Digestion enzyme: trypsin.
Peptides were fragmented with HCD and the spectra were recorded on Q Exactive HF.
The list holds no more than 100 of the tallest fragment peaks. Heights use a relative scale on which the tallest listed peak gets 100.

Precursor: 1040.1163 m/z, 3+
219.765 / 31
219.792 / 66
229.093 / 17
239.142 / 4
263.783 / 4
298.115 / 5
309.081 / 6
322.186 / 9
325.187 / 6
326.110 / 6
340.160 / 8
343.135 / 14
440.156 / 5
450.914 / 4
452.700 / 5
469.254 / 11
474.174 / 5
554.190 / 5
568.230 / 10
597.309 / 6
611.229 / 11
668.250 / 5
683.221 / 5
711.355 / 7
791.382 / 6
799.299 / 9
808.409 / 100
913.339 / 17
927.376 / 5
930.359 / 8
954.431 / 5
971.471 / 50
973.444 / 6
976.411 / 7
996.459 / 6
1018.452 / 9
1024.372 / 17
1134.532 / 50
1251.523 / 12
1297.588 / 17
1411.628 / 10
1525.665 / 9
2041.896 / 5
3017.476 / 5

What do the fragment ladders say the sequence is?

The neutral mass calculated from the precursor m/z 1040.1163 and charge 3+ is 3117.327 Da.

y series, C-terminal end first, starting from the mass of water plus a proton (19.018):
y2 322.186: +303.168 = perhaps F + R (order unknown)
y3 469.254: +147.068 = F
y4 597.309: +128.055 = Q
y5 711.355: +114.046 = N
y6 808.409: +97.054 = P
y7 971.471: +163.062 = Y
y8 1134.532: +163.061 = Y
y9 1297.588: +163.056 = Y
y10 1411.628: +114.040 = N
y11 1525.665: +114.037 = N
Final y -> MH+: 1592.67 = a gap that this step does not resolve

Here is the b series, read from the N-terminus and starting from a proton (1.007):
b2 229.093: +228.086 = perhaps M + P, or N + N (order unknown)
b3 343.135: +114.042 = N
b4 474.174: +131.039 = M
b5 611.229: +137.055 = H
b6 668.250: +57.021 = G
b7 799.299: +131.049 = M
b8 913.339: +114.040 = N
b ion 1251.523: +338.184 = a gap that this step does not resolve

Between the cleavages of b 1251.523 and y 1525.665, by the precursor mass: 342.15 = a gap that this step does not resolve

These steps get as far as {228.086}NMHGMN{338.184}{342.15}NNYYYPNQF{303.168}, leaving the gaps open.

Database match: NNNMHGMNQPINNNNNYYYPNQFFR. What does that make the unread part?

Gap 228.086 -> NN (228.086)
Gap 338.184 -> QPI (338.195)
Gap 342.15 -> NNN (342.129)
Gap 303.168 -> FR (303.170)
The whole peptide comes to 3117.336 Da, against 3117.327 measured.

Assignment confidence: 99%
Interpreted peaks:
- y_6, 808.409
- y_8, 1134.532
- y_7, 971.471
- b_2, 229.093
- b_9-NH3, 1024.372
- y_9, 1297.588
- b_8, 913.339
- b_3, 343.135
- b_11, 1251.523
- y_3, 469.254
- b_5, 611.229
- y_10, 1411.628
- b_7, 799.299
- y_2, 322.186
- y_11, 1525.665
- internal NQP, 340.160
- y_5, 711.355
- y_6-NH3, 791.382
- y_4, 597.309
- internal PIN, 325.187
- b_3-NH3, 326.110
- b_6, 668.250
- y_7-NH3, 954.431
- b_4, 474.174